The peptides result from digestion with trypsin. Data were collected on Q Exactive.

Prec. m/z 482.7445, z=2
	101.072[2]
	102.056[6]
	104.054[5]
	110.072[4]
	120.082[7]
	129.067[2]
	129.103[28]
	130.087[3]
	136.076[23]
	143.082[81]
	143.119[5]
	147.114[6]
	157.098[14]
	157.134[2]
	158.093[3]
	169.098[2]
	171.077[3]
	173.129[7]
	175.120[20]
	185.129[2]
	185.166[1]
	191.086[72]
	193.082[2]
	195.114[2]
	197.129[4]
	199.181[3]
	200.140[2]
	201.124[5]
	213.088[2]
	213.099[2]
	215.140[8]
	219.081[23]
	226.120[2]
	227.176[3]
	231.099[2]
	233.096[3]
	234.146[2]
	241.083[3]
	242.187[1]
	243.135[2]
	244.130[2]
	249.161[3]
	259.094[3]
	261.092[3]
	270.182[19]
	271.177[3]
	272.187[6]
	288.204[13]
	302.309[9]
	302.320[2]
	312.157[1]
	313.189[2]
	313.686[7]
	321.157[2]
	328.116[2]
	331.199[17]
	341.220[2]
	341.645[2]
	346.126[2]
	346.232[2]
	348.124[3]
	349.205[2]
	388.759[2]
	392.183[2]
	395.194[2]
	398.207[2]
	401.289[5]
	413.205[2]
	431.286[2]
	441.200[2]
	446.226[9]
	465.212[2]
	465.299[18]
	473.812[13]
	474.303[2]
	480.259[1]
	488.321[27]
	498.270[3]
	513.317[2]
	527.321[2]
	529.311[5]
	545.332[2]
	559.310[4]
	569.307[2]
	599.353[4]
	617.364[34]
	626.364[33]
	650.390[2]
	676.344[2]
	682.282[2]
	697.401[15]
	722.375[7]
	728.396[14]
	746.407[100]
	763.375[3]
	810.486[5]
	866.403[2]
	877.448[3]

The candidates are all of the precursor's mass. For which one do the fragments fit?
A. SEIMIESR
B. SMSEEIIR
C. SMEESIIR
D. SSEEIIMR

Answer: C
Matches among the b and y ions: 2 for A, 6 for B, 9 for C and 2 for D.

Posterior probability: 99%
Peak assignments:
y6+ 746.407
a2+ 191.086
y5+ 617.364
y4+ 488.321
b2+ 219.081
y1+ 175.120
y6-H2O+ 728.396
y2+ 288.204
internal-SI-CO 173.129
Imm-E 102.056
y3+ 401.289
Imm-M 104.054
internal-SI 201.124
y5-H2O+ 599.353
y2-NH3+ 271.177
internal-ME-CO 233.096
y1-NH3+ 158.093
internal-EE-H2O 241.083
internal-II-CO 199.181
internal-EE 259.094
internal-ME 261.092
y7+ 877.448
b3+ 348.124
internal-II 227.176
internal-EES-H2O 328.116
internal-EE-CO 231.099
internal-EES 346.126